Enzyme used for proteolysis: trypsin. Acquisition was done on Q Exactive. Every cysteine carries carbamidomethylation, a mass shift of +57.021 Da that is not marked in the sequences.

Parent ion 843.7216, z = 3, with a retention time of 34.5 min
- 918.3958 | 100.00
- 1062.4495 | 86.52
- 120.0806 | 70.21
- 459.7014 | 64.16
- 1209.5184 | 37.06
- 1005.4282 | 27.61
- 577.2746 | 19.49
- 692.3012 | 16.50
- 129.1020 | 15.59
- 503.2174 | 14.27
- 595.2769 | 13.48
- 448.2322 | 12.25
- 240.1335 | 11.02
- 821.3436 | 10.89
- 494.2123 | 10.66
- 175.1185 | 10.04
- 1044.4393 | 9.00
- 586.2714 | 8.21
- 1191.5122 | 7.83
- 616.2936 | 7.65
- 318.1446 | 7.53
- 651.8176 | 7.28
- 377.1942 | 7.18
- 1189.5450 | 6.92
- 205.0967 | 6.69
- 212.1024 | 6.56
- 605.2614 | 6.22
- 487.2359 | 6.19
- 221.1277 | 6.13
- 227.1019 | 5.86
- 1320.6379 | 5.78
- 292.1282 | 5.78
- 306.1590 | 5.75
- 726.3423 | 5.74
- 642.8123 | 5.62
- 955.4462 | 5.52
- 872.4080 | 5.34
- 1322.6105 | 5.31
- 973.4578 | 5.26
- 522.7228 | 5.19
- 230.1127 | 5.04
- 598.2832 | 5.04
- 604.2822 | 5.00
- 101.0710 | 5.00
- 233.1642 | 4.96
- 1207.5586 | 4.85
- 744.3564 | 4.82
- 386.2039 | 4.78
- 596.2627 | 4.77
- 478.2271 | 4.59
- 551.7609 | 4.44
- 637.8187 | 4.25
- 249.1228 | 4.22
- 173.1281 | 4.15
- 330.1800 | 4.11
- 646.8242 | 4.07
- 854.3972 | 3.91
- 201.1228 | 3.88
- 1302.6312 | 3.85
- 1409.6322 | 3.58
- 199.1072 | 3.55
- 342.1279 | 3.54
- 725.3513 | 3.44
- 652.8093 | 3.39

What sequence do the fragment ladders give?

From precursor m/z 843.7216 and charge 3+, the neutral mass comes to 2528.143 Da.

y ladder (C-terminus first), start = water + proton (19.018):
y1 175.1185: +156.1007 = R
y2 306.1590: +131.0405 = M
y3 377.1942: +71.0352 = A
y4 448.2322: +71.0380 = A
y5 577.2746: +129.0424 = E
y6 692.3012: +115.0266 = D
y7 821.3436: +129.0424 = E
y8 918.3958: +97.0522 = P
y9 1005.4282: +87.0324 = S
y10 1062.4495: +57.0213 = G
y11 1209.5184: +147.0689 = F
y12 1322.6105: +113.0921 = L/I
y13 1409.6322: +87.0217 = S
Delta mass, final y ion to intact peptide (MH+): 1119.52 = unidentified residues

From a start of one proton (1.007), the b ions read from the N-terminal end:
b 386.2039: +385.1966 = unidentified residues
b 616.2936: +230.0897 = a gap (could be E + T, or M + V, in either order)
b 744.3564: +128.0628 = a gap (could be Q, or A + G, in either order)
b 872.4080: +128.0516 = a gap (could be Q, or A + G, in either order)
b 973.4578: +101.0498 = T
b 1207.5586: +234.1008 = a gap (could be A + Y, or F + S, or H + P, in either order)
b 1320.6379: +113.0793 = L/I

b 973.4578 plus y 1409.6322 differs from the neutral mass plus two protons by 147.07 = F

So far the sequence reads {385.1966}{230.0897}{128.0628}{128.0516}TFSLFGSPEDEAAMR, with masses in place of the unread parts. Each L may be isoleucine.

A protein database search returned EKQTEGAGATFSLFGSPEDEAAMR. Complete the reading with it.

385.1966: EKQ, 385.196 by calculation
230.0897: TE, 230.090 by calculation
128.0628: GA, 128.059 by calculation
128.0516: GA, 128.059 by calculation
Whole peptide: calculated 2528.149 Da, measured 2528.143.

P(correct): 99%
Interpreted peaks: 175.1185 [y1] | 306.1590 [y2] | 377.1942 [y3] | 448.2322 [y4] | 577.2746 [y5] | 692.3012 [y6] | 821.3436 [y7] | 918.3958 [y8] | 459.7014 [y8^2+] | 1005.4282 [y9] | 503.2174 [y9^2+] | 1062.4495 [y10] | 1209.5184 [y11] | 605.2614 [y11^2+] | 1322.6105 [y12] | 1409.6322 [y13] | 386.2039 [b3] | 616.2936 [b5] | 744.3564 [b7] | 872.4080 [b9] | 973.4578 [b10] | 487.2359 [b10^2+] | 1207.5586 [b12] | 604.2822 [b12^2+] | 1320.6379 [b13] | 494.2123 [y9-H2O^2+] | 1044.4393 [y10-H2O] | 522.7228 [y10-H2O^2+] | 1191.5122 [y11-H2O] | 596.2627 [y11-H2O^2+] | 240.1335 [b2-H2O] | 598.2832 [b5-H2O] | 726.3423 [b7-H2O] | 854.3972 [b9-H2O] | 955.4462 [b10-H2O] | 478.2271 [b10-H2O^2+] | 551.7609 [b11-H2O^2+] | 1189.5450 [b12-H2O] | 595.2769 [b12-H2O^2+] | 1302.6312 [b13-H2O] | 651.8176 [b13-H2O^2+] | 725.3513 [b14-H2O^2+] | 173.1281 [int(SL-CO)] | 199.1072 [int(PE-CO)] | 201.1228 [int(SL)] | 205.0967 [int(FG)] | 212.1024 [int(QT-H2O)] | 221.1277 [int(TF-CO)] | 227.1019 [int(PE)] | 230.1127 [int(QT)] | 249.1228 [int(TF)] | 292.1282 [int(FGS)] | 342.1279 [int(PED)] | 101.0710 [Q immonium] | 120.0806 [F immonium]